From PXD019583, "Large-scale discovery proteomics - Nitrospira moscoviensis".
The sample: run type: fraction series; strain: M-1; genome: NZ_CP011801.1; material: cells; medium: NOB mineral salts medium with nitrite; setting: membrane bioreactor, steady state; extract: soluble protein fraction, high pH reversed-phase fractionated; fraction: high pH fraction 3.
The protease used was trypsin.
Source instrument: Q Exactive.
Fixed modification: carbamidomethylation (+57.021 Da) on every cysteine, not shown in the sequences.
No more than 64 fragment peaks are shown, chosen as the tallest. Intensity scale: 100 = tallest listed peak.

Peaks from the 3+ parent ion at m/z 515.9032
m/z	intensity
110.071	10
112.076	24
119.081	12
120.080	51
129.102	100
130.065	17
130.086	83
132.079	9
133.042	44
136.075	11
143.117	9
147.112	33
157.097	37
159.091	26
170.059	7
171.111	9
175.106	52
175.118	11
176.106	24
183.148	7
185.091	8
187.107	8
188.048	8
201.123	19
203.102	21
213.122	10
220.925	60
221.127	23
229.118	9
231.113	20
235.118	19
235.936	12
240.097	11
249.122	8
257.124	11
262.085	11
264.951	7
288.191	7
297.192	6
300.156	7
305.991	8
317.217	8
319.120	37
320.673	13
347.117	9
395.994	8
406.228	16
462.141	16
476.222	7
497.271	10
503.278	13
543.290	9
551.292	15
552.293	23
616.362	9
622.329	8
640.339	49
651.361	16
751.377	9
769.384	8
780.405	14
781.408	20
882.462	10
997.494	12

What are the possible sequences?
TTCWDLEPHTSAK
ID confidence: almost certain
Other contenders: nothing close

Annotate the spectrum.
147.112 y1, 406.228 y4, 543.290 y5, 640.339 y6, 320.673 y6++, 769.384 y7, 882.462 y8, 997.494 y9, 203.102 b2, 129.102 y1-H2O, 130.086 y1-NH3, 201.123 y2-NH3, 622.329 y6-H2O, 751.377 y7-H2O, 185.091 b2-H2O, 175.106 a2, 462.141 internal-CWD, 110.071 immonium H, 133.042 immonium C(cam), 159.091 immonium W